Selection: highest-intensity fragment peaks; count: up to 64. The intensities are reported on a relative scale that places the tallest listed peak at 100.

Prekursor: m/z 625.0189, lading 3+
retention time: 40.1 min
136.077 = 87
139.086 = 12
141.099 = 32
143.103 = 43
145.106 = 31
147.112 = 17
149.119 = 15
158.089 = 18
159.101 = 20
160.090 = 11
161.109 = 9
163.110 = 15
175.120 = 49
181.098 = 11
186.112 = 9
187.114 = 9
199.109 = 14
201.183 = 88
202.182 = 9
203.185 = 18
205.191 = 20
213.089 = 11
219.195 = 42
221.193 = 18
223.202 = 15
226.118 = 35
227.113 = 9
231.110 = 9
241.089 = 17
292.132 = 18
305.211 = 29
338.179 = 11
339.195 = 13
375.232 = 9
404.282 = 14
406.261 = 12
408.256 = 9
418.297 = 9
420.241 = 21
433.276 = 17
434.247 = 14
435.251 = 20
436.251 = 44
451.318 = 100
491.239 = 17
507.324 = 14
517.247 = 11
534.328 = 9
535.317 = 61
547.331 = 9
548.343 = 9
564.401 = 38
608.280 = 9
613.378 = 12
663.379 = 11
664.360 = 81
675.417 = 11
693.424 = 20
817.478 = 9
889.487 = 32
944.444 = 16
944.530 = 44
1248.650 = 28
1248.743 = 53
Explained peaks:
451.318 y1
564.401 y2
436.251 b1
535.317 b2
664.360 b3
889.487 b5
408.256 a1
507.324 a2
136.077 imm(Y)
305.211 tag ion
First choice: [+304.2054]-MVEPQYQELK[+304.2054] 99%
Modified residues: an iTRAQ 8-plex tag on the N-terminus and an iTRAQ 8-plex tag on K10 | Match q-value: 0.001 | Residues whose order the peaks leave open: P4-Q5, Y6-E8

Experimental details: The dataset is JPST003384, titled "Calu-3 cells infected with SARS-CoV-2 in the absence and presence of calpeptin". This one is from Homo sapiens. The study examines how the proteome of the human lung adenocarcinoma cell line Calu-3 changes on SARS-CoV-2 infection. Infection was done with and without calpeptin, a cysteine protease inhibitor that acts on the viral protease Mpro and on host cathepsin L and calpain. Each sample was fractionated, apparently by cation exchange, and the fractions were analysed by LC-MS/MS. Sample conditions: strain: Calu-3; material: cells. Proteins were proteolysed with trypsin. Instrument: TripleTOF 5600.